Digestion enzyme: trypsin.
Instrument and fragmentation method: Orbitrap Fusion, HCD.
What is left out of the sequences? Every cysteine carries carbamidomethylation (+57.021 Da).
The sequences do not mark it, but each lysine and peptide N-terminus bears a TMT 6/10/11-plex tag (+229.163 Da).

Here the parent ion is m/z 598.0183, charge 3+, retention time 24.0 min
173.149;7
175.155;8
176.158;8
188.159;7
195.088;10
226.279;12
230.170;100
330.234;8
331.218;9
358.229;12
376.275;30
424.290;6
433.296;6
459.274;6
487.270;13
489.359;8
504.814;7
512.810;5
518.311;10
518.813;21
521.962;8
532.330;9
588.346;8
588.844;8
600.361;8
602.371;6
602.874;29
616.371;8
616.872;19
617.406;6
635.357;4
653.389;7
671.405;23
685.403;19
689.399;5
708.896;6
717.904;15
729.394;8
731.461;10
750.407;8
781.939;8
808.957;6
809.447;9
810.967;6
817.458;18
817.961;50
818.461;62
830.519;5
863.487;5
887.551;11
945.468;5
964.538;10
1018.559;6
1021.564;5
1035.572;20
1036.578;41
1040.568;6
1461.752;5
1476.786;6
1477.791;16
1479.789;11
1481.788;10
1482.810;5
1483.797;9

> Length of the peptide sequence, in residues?
Number of residues: 9.

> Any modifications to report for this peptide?
Negative.

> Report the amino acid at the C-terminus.
Lysine, K.

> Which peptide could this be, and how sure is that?
QELESENKK - 99%

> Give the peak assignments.
230.170: whole tag; 376.275: y1; 717.904: y8^2; 487.270: b2; 358.229: b1; 532.330: y5^2; 330.234: a1; 600.361: b3; 729.394: b4; 653.389: y7^2; 708.896: b8^2; 424.290: y3^2; 459.274: a2; 945.468: b6

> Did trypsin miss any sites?
The number of missed sites is 1: after K8.